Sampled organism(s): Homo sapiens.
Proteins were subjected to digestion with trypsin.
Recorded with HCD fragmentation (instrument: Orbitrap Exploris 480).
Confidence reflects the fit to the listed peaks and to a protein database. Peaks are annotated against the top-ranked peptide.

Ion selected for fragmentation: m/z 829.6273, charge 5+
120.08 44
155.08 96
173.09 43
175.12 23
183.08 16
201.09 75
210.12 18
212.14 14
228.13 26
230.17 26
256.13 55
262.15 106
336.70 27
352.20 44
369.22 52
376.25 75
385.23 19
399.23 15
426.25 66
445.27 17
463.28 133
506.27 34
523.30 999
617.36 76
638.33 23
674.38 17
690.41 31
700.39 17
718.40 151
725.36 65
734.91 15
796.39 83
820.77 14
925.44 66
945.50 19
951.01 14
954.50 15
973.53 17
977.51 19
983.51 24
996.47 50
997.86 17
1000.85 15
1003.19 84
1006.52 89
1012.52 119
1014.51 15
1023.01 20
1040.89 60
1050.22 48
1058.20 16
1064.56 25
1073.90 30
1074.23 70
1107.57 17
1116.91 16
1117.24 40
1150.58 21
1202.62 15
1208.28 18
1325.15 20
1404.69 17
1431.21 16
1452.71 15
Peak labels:
- y1, 175.12
- y3, 369.22
- y4, 426.25
- y5, 523.30
- y5^2, 262.15
- y6, 638.33
- y7, 725.36
- y8, 796.39
- y9, 925.44
- y10, 996.47
- b1, 376.25
- b2, 463.28
- b4, 617.36
- b5, 718.40
- b8, 973.53
- b12^2, 734.91
- b16^2, 951.01
- b25^3, 954.50
- b26^3, 983.51
- b27^3, 1012.52
- b28^3, 1050.22
- b29^3, 1073.90
- b30^3, 1116.91
- y3-NH3, 352.20
- y5-NH3, 506.27
- b2-H2O, 445.27
- b5-H2O, 700.39
- a5, 690.41
- int. PG, 155.08
- int. AE-CO, 173.09
- int. AE-H2O, 183.08
- int. AE, 201.09
- int. PGT, 256.13
- Imm-F, 120.08
- b29^3 M+1, 1074.23
- b30^3 M+1, 1117.24
What it could be:
1. [TMTpro]-ASPGTPGTPELRPTFSPAFSRPSAFSSLAEASDPGPPR: 99%
PTMs: a TMTpro tag on the N-terminus
Chemical formula: C178[13C]7H284N48[15N]2O58
Mass error: +0.4 ppm
Share of listed intensity explained: 80%
Bond coverage: 19 of 37
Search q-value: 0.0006
Protein match: LIM domain-binding protein 3 (LDB3, O75112)
Species: Homo sapiens
Observed mass: 4143.100 Da